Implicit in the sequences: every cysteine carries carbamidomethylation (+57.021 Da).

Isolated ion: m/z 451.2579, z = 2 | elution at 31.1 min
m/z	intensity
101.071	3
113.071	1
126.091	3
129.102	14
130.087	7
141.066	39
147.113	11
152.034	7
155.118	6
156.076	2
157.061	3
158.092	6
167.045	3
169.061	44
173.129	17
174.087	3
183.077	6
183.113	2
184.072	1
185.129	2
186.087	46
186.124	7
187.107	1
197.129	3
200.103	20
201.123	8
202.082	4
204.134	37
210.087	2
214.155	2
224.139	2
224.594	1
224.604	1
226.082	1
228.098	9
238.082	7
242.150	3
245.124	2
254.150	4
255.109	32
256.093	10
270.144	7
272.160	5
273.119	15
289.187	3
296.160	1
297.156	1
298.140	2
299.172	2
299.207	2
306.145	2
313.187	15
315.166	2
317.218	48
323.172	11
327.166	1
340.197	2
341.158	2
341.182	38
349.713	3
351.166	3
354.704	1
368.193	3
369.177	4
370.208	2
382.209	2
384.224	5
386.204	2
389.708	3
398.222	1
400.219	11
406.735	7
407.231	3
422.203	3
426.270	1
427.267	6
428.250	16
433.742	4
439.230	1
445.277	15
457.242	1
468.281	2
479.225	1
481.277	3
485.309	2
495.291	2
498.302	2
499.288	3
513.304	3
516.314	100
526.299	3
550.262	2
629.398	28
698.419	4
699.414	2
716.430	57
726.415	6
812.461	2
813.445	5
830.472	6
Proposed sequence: ANSLAQLGK
Confidence: 99%
Other contenders: none found
Elemental formula: C38H68N12O13 | Calculated monoisotopic mass: 900.5029 Da | Matched intensity: 75% | Bonds covered: 8 of 8 | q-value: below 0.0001 | Stretches of unproven order: none
Fragment ions:
ion	m/z
immonium Q	101.071
y1-18	129.102
y1-17	130.087
y1	147.113
a2	158.092
b2-17	169.061
internal SL-28	173.129
internal NS-28	174.087
internal SL-18	183.113
internal NS-18	184.072
internal LA	185.129
b2	186.087
y2-18	186.124
y2-17	187.107
internal AQ	200.103
internal SL	201.123
internal NS	202.082
y2	204.134
internal QL-28	214.155
internal QL	242.150
a3	245.124
internal SLA-18	254.150
b3-18	255.109
b3-17	256.093
internal SLA	272.160
b3	273.119
internal NSL-18	297.156
internal QLG	299.172
y3-18	299.207
internal LAQ	313.187
internal NSL	315.166
y3	317.218
y7-18(2+)	349.713
b4-18	368.193
b4-17	369.177
internal AQLG	370.208
b4	386.204
internal SLAQ	400.219
y8-18(2+)	406.735
y8-17(2+)	407.231
internal LAQL	426.270
y4-18	427.267
y4-17	428.250
b5-18	439.230
y4	445.277
b5	457.242
y5-17	499.288
y5	516.314
y6	629.398
y7-18	698.419
y7	716.430
y8-18	812.461
y8-17	813.445
y8	830.472

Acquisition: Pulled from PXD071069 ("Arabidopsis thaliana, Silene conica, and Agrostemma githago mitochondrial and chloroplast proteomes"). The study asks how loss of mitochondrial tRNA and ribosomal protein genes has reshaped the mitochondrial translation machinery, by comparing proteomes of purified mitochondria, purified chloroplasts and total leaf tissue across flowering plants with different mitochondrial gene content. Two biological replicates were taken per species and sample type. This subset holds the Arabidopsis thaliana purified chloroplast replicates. The sample: organism: Arabidopsis thaliana; strain: Col-0; material: purified chloroplasts from rosette leaves; time: about 9 weeks after sowing; medium: potting mix, short day (10 h light); extract: PreOmics iST lysis, S-trap tryptic digest. Digestion of the proteins employed trypsin. Precursors were fragmented using HCD; instrument: Q Exactive HF.